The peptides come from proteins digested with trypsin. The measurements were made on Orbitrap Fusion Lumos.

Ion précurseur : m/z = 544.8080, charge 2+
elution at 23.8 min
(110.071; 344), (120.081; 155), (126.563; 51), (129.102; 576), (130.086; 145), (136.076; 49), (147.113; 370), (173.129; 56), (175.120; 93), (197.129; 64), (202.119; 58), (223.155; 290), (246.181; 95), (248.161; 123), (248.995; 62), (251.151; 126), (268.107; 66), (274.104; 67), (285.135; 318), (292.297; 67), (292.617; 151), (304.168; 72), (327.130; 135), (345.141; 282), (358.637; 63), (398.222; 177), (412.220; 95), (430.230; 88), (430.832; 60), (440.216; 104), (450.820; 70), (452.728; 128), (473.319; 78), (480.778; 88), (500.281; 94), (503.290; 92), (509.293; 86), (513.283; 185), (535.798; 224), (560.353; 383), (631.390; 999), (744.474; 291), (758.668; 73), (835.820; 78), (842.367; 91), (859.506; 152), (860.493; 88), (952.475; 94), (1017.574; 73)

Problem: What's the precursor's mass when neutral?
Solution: M = (m/z − 1.00728) × 2 = 1087.601 Da.

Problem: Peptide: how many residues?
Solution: A total of 11 residues.

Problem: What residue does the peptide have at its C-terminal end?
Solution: Lysine, symbol K.

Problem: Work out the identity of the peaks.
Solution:
mz,ion
129.102,y1-18
130.086,y1-17
147.113,y1
202.119,a3
274.104,internal GTN[+0.9840]
327.130,b4-18
345.141,b4
440.216,b5-18
473.319,y4
480.778,y9^2+
500.281,y10-18^2+
509.293,y10^2+
535.798,precursor-18^2+
560.353,y5
631.390,y6
744.474,y7
859.506,y8
1017.574,y10

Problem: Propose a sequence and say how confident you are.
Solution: AGTN[+0.9840]IASGLRK (prob. 99%)

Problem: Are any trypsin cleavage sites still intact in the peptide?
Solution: Cleavage was missed after R10, for a total of 1.